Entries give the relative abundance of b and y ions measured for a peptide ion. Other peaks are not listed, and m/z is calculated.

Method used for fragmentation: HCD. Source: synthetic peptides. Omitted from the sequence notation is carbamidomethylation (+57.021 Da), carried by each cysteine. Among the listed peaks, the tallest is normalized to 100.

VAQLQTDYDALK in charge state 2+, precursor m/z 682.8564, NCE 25
147.113 14 y(1)+
171.113 29 b(2)+
260.197 8 y(2)+
299.171 100 b(3)+
331.234 11 y(3)+
412.255 29 b(4)+
446.261 11 y(4)+
477.232 5 y(8)++
533.774 4 y(9)++
540.314 14 b(5)+
597.804 36 y(10)++
609.324 19 y(5)+
633.322 15 y(11)++
641.362 3 b(6)+
724.351 27 y(6)+
756.389 2 b(7)+
825.399 89 y(7)+
919.452 2 b(8)+
953.457 87 y(8)+
1034.479 2 b(9)+
1066.542 91 y(9)+
1105.516 2 b(10)+
1194.600 14 y(10)+
1218.600 2 b(11)+
1265.637 7 y(11)+

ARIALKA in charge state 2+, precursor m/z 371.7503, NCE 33
218.150 20 y(2)+
228.146 20 b(2)+
336.232 21 y(6)++
341.230 13 b(3)+
412.267 89 b(4)+
525.351 100 b(5)+
653.446 4 b(6)+

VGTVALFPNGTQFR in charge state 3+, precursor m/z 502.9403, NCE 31
157.097 25 b(2)+
175.119 42 y(1)+
258.145 33 b(3)+
322.187 25 y(2)+
410.209 58 y(7)++
428.250 17 b(5)+
450.246 22 y(3)+
483.743 11 y(8)++
541.334 14 b(6)+
551.294 25 y(4)+
608.315 61 y(5)+
722.358 69 y(6)+
819.411 100 y(7)+
966.479 11 y(8)+
1079.563 6 y(9)+

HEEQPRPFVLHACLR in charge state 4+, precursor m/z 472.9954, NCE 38
175.119 41 y(1)+
267.109 28 b(2)+
288.203 9 y(2)+
328.668 29 y(5)++
389.186 8 b(6)++
396.151 6 b(3)+
437.712 3 b(7)++
448.234 31 y(3)+
511.246 51 b(8)++
519.271 100 y(4)+
524.210 9 b(4)+
560.780 33 b(9)++
617.322 13 b(10)++
656.330 41 y(5)+
683.382 8 y(11)++
769.414 13 y(6)+
777.364 2 b(6)+
811.933 2 y(13)++
868.482 4 y(7)+
1021.485 9 b(8)+
1120.553 6 b(9)+

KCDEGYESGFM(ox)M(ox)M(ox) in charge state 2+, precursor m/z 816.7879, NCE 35
166.053 53 y(1)+
289.133 9 b(2)+
313.089 100 y(2)+
404.160 15 b(3)+
460.124 41 y(3)+
513.695 2 b(9)++
533.202 8 b(4)+
587.229 3 b(10)++
590.224 7 b(5)+
607.192 8 y(4)+
660.747 2 b(11)++
664.214 5 y(5)+
751.246 7 y(6)+
753.287 20 b(6)+
880.289 2 y(7)+
882.330 14 b(7)+
969.362 6 b(8)+
1026.383 14 b(9)+
1173.452 12 b(10)+
1320.487 3 b(11)+

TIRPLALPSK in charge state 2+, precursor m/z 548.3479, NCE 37
147.113 31 y(1)+
215.139 4 b(2)+
234.145 37 y(2)+
291.192 1 b(5)++
326.711 5 b(6)++
331.198 69 y(3)+
371.240 21 b(3)+
383.253 3 b(7)++
444.282 4 y(4)+
581.377 8 b(5)+
652.414 81 b(6)+
725.456 3 y(7)+
765.498 100 b(7)+
881.557 2 y(8)+
949.583 7 b(9)+

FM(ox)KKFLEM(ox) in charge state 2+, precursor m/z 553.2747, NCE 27
166.053 64 y(1)+
295.111 21 b(2)+
406.223 8 y(6)++
408.180 6 y(3)+
423.206 4 b(3)+
470.752 27 b(7)++
479.740 47 y(7)++
551.301 6 b(4)+
555.248 8 y(4)+
683.343 24 y(5)+
698.369 7 b(5)+
811.453 100 b(6)+
940.496 35 b(7)+
958.474 5 y(7)+

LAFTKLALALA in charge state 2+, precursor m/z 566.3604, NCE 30
185.128 49 b(2)+
203.139 49 y(2)+
274.176 5 y(3)+
332.197 5 b(3)+
373.234 4 b(7)++
387.260 3 y(4)+
429.776 5 b(8)++
433.245 4 b(4)+
465.295 8 b(9)++
561.340 8 b(5)+
674.424 12 b(6)+
699.476 6 y(7)+
745.461 48 b(7)+
800.524 8 y(8)+
858.545 37 b(8)+
929.582 100 b(9)+
947.592 14 y(9)+
1018.630 3 y(10)+